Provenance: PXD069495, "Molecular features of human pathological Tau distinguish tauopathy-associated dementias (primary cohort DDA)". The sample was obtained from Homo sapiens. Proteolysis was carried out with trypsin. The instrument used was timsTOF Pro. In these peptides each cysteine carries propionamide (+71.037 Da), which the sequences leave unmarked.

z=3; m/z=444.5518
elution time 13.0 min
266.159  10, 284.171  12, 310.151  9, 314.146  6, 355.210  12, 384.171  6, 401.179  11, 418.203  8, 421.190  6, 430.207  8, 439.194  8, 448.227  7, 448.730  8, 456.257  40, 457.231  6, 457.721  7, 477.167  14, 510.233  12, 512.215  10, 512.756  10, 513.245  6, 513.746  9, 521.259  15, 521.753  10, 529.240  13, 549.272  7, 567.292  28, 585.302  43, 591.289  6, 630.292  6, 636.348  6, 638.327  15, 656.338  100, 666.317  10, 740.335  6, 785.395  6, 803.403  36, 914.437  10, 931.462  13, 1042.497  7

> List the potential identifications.
NSAQQFAETAHK
Assignment confidence: near certain, 99%

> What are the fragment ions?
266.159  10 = ?, 284.171  12 = y2, 310.151  9 = int TAH, 314.146  6 = ?, 355.210  12 = y3, 384.171  6 = ?, 401.179  11 = b4, 418.203  8 = ?, 421.190  6 = ?, 430.207  8 = ?, 439.194  8 = int ETAH, 448.227  7 = ?, 448.730  8 = ?, 456.257  40 = y4, 457.231  6 = y8-H2O++, 457.721  7 = y8-NH3++, 477.167  14 = ?, 510.233  12 = ?, 512.215  10 = b5-NH3, 512.756  10 = ?, 513.245  6 = ?, 513.746  9 = ?, 521.259  15 = y9-H2O++, 521.753  10 = y9-NH3++, 529.240  13 = b5, 549.272  7 = ?, 567.292  28 = y5-H2O, 585.302  43 = y5, 591.289  6 = ?, 630.292  6 = ?, 636.348  6 = ?, 638.327  15 = y6-H2O, 656.338  100 = y6, 666.317  10 = ?, 740.335  6 = ?, 785.395  6 = y7-H2O, 803.403  36 = y7, 914.437  10 = y8-NH3, 931.462  13 = y8, 1042.497  7 = y9-NH3